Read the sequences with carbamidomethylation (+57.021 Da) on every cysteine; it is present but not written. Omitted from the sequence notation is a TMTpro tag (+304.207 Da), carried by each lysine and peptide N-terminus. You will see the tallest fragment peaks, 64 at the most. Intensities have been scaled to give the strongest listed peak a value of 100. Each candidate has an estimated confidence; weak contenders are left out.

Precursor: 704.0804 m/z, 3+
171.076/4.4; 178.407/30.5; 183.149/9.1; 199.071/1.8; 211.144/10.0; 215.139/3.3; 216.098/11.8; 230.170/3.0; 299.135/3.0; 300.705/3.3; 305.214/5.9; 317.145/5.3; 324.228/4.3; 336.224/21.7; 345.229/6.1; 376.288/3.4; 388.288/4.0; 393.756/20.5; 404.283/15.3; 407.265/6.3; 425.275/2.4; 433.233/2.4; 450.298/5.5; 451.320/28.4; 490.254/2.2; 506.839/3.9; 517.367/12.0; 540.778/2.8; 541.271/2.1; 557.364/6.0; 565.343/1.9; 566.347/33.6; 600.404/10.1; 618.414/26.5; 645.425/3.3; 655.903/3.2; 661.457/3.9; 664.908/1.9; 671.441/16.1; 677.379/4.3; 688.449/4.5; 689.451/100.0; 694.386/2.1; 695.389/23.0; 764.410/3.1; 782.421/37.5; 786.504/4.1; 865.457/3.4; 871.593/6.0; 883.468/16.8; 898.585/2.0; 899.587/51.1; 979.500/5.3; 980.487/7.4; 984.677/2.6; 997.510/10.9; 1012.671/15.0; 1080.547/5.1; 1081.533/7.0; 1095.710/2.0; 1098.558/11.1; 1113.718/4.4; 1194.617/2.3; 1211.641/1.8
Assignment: VLTAPLLTNTSEDK, very strong
PTMs: only the fixed ones
Elemental formula: C81[13C]14H162N18[15N]4O30
Mass error: +0.7 ppm
Backbone bonds with an ion: 13 of 13
Termini: one end was not made by the enzyme
Fragment matches:
| m/z | ion |
|---|---|
| 451.320 | y1 |
| 566.347 | y2 |
| 695.389 | y3 |
| 782.421 | y4 |
| 883.468 | y5 |
| 997.510 | y6 |
| 1098.558 | y7 |
| 1211.641 | y8 |
| 404.283 | b1 |
| 517.367 | b2 |
| 618.414 | b3 |
| 689.451 | b4 |
| 786.504 | b5 |
| 899.587 | b6 |
| 1012.671 | b7 |
| 1113.718 | b8 |
| 677.379 | y3-H2O |
| 764.410 | y4-H2O |
| 865.457 | y5-H2O |
| 433.233 | y5-H2O 2+ |
| 979.500 | y6-H2O |
| 980.487 | y6-NH3 |
| 490.254 | y6-H2O 2+ |
| 1080.547 | y7-H2O |
| 1081.533 | y7-NH3 |
| 540.778 | y7-H2O 2+ |
| 541.271 | y7-NH3 2+ |
| 1194.617 | y8-NH3 |
| 600.404 | b3-H2O |
| 671.441 | b4-H2O |
| 1095.710 | b8-H2O |
| 376.288 | a1 |
| 661.457 | a4 |
| 871.593 | a6 |
| 984.677 | a7 |
| 183.149 | internal PL-CO |
| 211.144 | internal PL |
| 215.139 | internal LT |
| 216.098 | internal TN |
| 299.135 | internal TNT-H2O |
| 317.145 | internal TNT |
| 324.228 | internal PLL |
| 425.275 | internal PLLT |
| 305.214 | intact tag |

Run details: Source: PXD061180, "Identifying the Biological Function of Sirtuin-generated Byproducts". Organism: Homo sapiens. The sample: strain: HCT116; material: cell lysate; extract: soluble fraction after 48-58 °C heat gradient; multiplexed treatments: water control, O-acetyl-ADP-ribose, ADP-ribose, nicotinamide, NAD, AMP (1 mM each). Digest: trypsin. Acquisition details: instrument Orbitrap Fusion Lumos, fragmentation HCD.